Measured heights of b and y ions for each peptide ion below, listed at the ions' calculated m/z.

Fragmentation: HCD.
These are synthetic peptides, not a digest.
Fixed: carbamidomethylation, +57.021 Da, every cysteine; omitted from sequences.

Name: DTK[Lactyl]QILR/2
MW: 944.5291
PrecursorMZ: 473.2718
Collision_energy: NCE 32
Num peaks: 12
175.119 854 y1
217.082 295 b2
288.203 516 y2
365.235 270 y5++
401.287 463 y3
415.758 86 y6++
417.198 121 b3
529.346 999 y4
545.257 43 b4
729.462 663 y5
771.425 9 b6
830.509 42 y6

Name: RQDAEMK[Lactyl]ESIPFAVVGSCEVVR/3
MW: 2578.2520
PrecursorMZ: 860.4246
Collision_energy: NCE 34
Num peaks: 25
175.119 429 y1
274.187 58 y2
285.167 21 b2
373.256 67 y3
400.194 132 b3
466.219 241 b7++
471.231 35 b4
502.298 46 y4
530.740 67 b8++
574.256 67 b9++
600.274 482 b5
630.798 20 b10++
679.324 39 b11++
731.314 360 b6
788.377 65 b13++
806.383 343 y7
887.446 34 b15++
924.980 38 y16++
931.430 276 b7
1060.473 224 b8
1147.505 553 b9
1260.589 999 b10
1504.710 22 b12
1575.747 44 b13
1674.816 23 b14

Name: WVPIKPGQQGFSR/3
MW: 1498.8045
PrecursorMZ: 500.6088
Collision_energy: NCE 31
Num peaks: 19
175.119 169 y1
262.151 28 y2
286.155 185 b2
297.653 14 y5++
361.683 2 y6++
383.208 12 b3
409.219 44 y3
438.720 142 y8++
466.241 115 y4
502.767 463 y9++
559.309 44 y10++
594.299 48 y5
607.836 620 y11++
657.370 43 y12++
722.358 23 y6
779.379 60 y7
876.432 999 y8
1004.527 77 y9
1117.611 6 y10

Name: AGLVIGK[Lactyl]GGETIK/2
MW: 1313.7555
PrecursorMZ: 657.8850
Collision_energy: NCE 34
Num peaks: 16
129.066 18 b2
147.113 97 y1
242.150 836 b3
260.197 52 y2
341.218 340 b4
361.245 80 y3
431.237 14 y8++
454.302 28 b5
487.779 33 y9++
490.287 30 y4
547.309 53 y5
604.330 301 y6
804.446 140 y7
861.468 999 y8
974.552 749 y9
1073.620 156 y10

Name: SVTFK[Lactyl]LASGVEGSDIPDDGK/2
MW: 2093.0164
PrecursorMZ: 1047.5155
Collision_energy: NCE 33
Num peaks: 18
147.113 108 y1
187.108 74 b2
204.134 115 y2
288.155 92 b3
319.161 198 y3
434.188 48 y4
435.224 30 b4
531.241 999 y5
635.340 26 b5
644.325 127 y6
759.352 38 y7
846.384 26 y8
903.405 97 y9
1032.448 60 y10
1188.538 52 y12
1275.570 98 y13
1346.607 86 y14
1459.691 51 y15

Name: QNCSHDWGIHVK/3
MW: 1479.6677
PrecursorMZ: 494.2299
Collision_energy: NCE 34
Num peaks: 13
147.113 999 y1
192.124 49 y3++
243.109 51 b2
246.181 339 y2
370.216 48 y6++
383.240 384 y3
496.259 179 y8++
496.324 81 y4
539.775 88 y9++
553.346 398 y5
619.790 155 y10++
739.425 230 y6
854.452 234 y7

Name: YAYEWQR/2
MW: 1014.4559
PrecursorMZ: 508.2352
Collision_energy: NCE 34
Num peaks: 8
175.119 257 y1
235.108 237 b2
303.178 62 y2
398.171 24 b3
489.257 414 y3
618.299 398 y4
781.363 999 y5
852.400 505 y6

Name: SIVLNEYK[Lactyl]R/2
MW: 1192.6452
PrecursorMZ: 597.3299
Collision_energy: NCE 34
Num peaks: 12
175.119 390 y1
201.123 838 b2
300.192 267 b3
375.235 61 y2
413.276 19 b4
497.272 18 y7++
538.298 257 y3
667.341 224 y4
781.384 999 y5
819.425 13 b7
894.468 995 y6
993.536 824 y7

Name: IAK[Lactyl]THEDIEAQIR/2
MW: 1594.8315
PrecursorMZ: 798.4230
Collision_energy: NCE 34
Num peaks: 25
175.119 482 y1
185.128 108 b2
288.203 75 y2
385.245 431 b3
416.262 63 y3
486.292 80 b4
487.299 418 y4
555.781 468 y9++
606.304 221 y10++
616.341 273 y5
623.351 67 b5
706.362 512 y11++
729.425 403 y6
741.881 426 y12++
752.394 64 b6
844.452 639 y7
867.421 70 b7
973.495 999 y8
980.505 60 b8
1109.547 70 b9
1110.554 970 y9
1180.584 43 b10
1211.601 776 y10
1308.643 49 b11
1411.718 122 y11